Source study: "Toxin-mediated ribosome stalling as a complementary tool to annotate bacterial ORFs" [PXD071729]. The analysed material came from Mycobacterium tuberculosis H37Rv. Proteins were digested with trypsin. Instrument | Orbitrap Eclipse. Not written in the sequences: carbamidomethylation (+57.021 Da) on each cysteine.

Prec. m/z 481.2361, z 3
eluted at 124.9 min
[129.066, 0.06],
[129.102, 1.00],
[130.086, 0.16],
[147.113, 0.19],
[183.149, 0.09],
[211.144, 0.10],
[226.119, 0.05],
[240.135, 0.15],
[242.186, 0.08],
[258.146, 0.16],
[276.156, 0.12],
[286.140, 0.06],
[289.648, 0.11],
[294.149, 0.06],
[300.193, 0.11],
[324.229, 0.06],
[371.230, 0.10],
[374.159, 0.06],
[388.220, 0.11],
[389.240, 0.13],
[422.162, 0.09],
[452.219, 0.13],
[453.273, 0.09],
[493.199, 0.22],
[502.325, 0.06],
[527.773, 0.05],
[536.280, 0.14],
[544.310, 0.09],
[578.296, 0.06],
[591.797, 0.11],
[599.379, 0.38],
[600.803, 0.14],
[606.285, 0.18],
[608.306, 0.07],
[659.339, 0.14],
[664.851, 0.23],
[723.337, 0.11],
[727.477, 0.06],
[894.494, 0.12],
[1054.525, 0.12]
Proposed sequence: M[Oxidation]HHALIDGVSAM[Oxidation]K (confidence 99%)
Monoisotopic mass: 1440.6854 Da | Precursor error: +0.8 ppm | Matched intensity: 52% | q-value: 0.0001 | Species: Mycobacterium tuberculosis | Precursor neutral mass: 1440.686 Da | Residues the ladder does not order: M1-H3, G8-V9, S10-A11
Labelled peaks: 129.10 = y1-H2O, 493.20 = b4, 147.11 = y1, 606.29 = b5, 258.15 = VSA internal, 130.09 = y1-NH3, 240.14 = VSA-H2O internal, 659.34 = y7-CH4SO, 452.22 = y4, 723.34 = y7, 388.22 = y4-CH4SO, 422.16 = b3, 544.31 = y6-CH4SO, 608.31 = y6, 294.15 = y2, 286.14 = IDG internal